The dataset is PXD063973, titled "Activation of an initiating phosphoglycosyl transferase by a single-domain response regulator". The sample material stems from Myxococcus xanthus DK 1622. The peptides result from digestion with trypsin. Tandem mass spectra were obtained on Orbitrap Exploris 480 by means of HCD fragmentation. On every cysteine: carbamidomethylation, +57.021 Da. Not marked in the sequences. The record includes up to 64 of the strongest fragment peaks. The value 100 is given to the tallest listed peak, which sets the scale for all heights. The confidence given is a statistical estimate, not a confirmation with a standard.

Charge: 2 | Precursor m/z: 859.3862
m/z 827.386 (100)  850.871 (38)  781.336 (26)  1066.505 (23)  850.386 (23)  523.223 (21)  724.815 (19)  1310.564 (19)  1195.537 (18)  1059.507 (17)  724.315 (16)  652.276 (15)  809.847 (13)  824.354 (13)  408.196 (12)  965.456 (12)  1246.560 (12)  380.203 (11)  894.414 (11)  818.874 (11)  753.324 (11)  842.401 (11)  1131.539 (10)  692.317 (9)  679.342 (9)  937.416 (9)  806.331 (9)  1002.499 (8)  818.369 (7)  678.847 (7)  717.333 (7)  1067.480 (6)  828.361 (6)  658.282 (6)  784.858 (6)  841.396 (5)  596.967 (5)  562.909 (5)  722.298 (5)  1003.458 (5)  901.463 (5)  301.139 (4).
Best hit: VGNHDETAIEMM(ox)QAR [60%] / VGNHDETAIEM(ox)MQAR [35%]
From protein: Lipoprotein (MXAN_7333, Q1CVX7); Location: 74-88
Peak annotations, taking the likeliest candidate: 781.336 [y6+]; 894.414 [y7+]; 965.456 [y8+]; 1066.505 [y9+]; 1195.537 [y10+]; 1310.564 [y11+]; 724.315 [y12++]; 809.847 [y14++]; 408.196 [b4+]; 523.223 [b5+]; 652.276 [b6+]; 753.324 [b7+]; 824.354 [b8+]; 717.333 [y6-CH4SO+]; 1002.499 [y9-CH4SO+]; 1131.539 [y10-CH4SO+]; 692.317 [y12-CH4SO++]; 806.331 [b8-H2O+]; 380.203 [a4+]; 827.386 [precursor-CH4SO++]; 850.386 [precursor-H2O++]; 850.871 [precursor-NH3++]; 724.815 [y12++ isotope]